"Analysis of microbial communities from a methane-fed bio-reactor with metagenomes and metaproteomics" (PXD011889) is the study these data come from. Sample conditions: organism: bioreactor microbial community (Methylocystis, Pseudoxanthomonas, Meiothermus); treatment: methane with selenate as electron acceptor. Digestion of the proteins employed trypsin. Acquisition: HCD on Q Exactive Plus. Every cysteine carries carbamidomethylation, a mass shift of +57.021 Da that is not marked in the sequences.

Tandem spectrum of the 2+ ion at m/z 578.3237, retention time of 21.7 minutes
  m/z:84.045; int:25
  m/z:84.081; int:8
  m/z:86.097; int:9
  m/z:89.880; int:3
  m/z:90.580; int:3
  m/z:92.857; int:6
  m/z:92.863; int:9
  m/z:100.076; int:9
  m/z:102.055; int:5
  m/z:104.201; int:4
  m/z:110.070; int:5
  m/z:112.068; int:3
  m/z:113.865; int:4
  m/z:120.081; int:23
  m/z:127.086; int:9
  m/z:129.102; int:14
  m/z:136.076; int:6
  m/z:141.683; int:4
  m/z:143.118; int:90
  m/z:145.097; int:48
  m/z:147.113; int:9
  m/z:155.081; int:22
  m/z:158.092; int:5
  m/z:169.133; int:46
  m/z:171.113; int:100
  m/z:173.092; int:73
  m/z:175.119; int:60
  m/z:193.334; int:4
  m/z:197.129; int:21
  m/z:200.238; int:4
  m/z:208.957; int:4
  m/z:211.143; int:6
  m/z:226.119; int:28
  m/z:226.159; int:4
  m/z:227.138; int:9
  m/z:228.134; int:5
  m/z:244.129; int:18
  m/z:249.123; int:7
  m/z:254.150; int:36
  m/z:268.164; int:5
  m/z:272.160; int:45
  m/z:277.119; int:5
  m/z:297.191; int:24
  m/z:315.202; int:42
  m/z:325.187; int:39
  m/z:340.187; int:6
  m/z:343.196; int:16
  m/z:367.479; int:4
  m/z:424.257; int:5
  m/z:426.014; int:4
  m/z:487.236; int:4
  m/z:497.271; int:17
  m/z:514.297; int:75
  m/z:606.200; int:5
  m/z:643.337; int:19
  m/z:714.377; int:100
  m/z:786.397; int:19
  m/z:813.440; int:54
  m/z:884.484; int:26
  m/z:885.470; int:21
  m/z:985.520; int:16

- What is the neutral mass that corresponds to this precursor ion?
  1154.633 Da, calculated as (m/z − 1.00728) × 2.

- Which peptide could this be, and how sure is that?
  VATAVAEPLER, probability 99%

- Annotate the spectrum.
  175.12 y1
514.30 y4
643.34 y5
714.38 y6
813.44 y7
884.48 y8
985.52 y9
171.11 b2
272.16 b3
343.20 b4
158.09 y1-NH3
497.27 y4-NH3
254.15 b3-H2O
325.19 b4-H2O
424.26 b5-H2O
143.12 a2
315.20 a4
145.10 int. AT-CO
155.08 int. AT-H2O
173.09 int. AT
211.14 int. PL
226.12 int. ATA-H2O
244.13 int. ATA
340.19 int. EPL
84.05 immonium E-H2O
86.10 immonium L/I
102.06 immonium E

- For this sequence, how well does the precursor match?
  Computed m/z 578.3220, giving +2.9 ppm error.

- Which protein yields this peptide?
  DNA-directed RNA polymerase subunit alpha (rpoA, A0A9W6LTJ5, Methylocystis echinoides), residues 27 to 37 (not unique: other genes encoding it, 1).

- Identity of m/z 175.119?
  The peak at m/z 175.119 is assigned to y1, which represents the last residue (R), charge 1+.